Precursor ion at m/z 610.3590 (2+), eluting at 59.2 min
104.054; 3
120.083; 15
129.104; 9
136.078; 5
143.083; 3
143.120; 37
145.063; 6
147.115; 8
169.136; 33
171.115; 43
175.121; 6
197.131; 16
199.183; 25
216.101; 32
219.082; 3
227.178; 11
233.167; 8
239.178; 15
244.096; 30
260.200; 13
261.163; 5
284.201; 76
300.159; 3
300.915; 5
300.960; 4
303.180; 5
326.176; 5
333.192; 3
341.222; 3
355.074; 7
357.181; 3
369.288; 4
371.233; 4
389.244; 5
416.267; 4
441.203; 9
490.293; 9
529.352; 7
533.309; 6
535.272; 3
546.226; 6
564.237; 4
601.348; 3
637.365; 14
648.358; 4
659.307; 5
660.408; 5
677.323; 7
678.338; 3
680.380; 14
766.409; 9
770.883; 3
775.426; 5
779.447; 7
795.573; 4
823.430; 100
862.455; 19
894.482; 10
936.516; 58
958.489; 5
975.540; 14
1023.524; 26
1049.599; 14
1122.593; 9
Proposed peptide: GLLLGEFTELK - secure
Formula: C57H94N12O17; Error: +14.3 ppm; Explained intensity: 54%; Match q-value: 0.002; Measured neutral mass: 1218.703 Da; Specificity: one end was not made by the enzyme; Residues the ladder does not order: G1-L2
What each peak is: immonium F 120.083, y1-H2O 129.104, a2 143.120, y1 147.115, b2 171.115, int LL-CO 199.183, int LL 227.178, y2 260.200, b3 284.201, int LGE 300.159, y3-H2O 371.233, y3 389.244, y4 490.293, precursor-H2O++ 601.348, y5 637.365, y6 766.409, y7 823.430, y8 936.516, y9 1049.599

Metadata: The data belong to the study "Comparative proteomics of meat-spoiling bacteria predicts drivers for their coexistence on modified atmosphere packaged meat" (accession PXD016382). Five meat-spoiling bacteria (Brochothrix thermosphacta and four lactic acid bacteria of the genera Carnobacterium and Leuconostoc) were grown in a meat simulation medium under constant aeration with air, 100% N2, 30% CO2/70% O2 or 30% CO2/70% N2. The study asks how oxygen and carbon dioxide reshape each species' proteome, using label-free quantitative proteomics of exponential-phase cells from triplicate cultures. Experimental condition: material: bacterial cells; medium: meat simulation medium; time: exponential growth phase. The digestion used trypsin. Acquisition: HCD on Q Exactive HF-X.